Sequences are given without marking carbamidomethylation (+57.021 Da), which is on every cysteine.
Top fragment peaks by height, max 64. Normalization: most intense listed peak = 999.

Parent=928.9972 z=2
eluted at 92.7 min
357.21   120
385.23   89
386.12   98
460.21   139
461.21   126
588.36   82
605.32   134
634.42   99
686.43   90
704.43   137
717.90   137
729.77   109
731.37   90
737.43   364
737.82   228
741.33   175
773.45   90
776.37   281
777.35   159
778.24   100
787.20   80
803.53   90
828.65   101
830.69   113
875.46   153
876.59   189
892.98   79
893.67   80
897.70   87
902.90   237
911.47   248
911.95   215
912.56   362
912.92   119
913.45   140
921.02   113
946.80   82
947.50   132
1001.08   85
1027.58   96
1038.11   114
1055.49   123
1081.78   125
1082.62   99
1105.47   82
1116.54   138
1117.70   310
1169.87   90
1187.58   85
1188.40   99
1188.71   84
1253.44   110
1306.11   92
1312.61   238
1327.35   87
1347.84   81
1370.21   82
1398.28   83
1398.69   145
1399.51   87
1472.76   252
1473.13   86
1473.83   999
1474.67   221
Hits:
  ASLLPSTAGLAVSEVNAEK (0.90)
Share of listed intensity explained: 19% | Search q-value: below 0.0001 | Protein: MIR domain-containing protein (AB1Y20_000761, A0AB34K5R9) | Location: 1603-1621 | Species: Prymnesium parvum | Stretches of unproven order: A1-L4, P5-T7, G9-L10, S13-V15, N16-K19
Marked peaks: 776.37 y7 | 1472.76 y15 | 911.47 b10 | 741.33 b8 | 777.35 y7 13C | 875.46 y8 | 1116.54 y11 | 461.21 y4 | 357.21 a4 | 385.23 b4 | 1187.58 y12

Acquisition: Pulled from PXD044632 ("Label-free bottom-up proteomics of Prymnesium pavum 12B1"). Species of origin: Prymnesium parvum. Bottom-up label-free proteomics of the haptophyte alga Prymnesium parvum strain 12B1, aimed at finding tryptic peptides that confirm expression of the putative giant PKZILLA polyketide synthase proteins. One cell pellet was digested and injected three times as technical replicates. Recorded for this sample: strain: 12B1; material: lyophilized cell pellet; extract: tryptic peptides (urea/SDS lysate). The peptides come from proteins digested with trypsin. Instrument and fragmentation method: Orbitrap Fusion, CID. Fragment tolerance: 0.5 m/z.